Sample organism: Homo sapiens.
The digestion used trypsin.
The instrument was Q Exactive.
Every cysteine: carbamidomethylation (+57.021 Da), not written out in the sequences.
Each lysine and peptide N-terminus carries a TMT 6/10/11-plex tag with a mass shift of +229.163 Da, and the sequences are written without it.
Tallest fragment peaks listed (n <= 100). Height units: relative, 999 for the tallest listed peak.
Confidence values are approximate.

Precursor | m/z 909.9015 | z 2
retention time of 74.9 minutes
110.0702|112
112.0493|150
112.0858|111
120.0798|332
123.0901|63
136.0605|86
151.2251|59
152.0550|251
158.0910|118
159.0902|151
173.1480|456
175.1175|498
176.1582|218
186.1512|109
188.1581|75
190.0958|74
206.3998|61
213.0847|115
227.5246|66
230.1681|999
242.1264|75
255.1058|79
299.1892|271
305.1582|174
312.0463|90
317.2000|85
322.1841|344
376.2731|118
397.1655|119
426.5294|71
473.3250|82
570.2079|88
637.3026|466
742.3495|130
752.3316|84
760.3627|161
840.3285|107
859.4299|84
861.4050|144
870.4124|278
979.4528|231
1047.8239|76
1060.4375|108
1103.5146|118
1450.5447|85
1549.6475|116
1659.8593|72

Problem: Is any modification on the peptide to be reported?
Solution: Reportable modification: yes; phosphorylation on S1.

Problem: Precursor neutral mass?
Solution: Take the m/z, subtract 1.00728, multiply what remains by 2, and you get 1817.788 Da.

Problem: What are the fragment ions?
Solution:
230.1681: tag ion
175.1175: y1
637.3026: y4
322.1841: y2
120.0798: imm. F
979.4528: y7
305.1582: y2-NH3
159.0902: imm. W
742.3495: b5-H3PO4
397.1655: b1
158.0910: y1-NH3
112.0858: imm. R-NH3
840.3285: b5
752.3316: y5

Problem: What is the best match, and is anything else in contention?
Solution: S(ph)QEADVQDWEFR
Confidence: 0.99
Lower-ranked matches: none found

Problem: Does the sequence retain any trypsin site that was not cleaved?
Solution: No, none.

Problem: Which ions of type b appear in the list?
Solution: b1 and b5.

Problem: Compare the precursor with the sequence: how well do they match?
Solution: By calculation the m/z is 909.8985, which means an error of +3.3 ppm.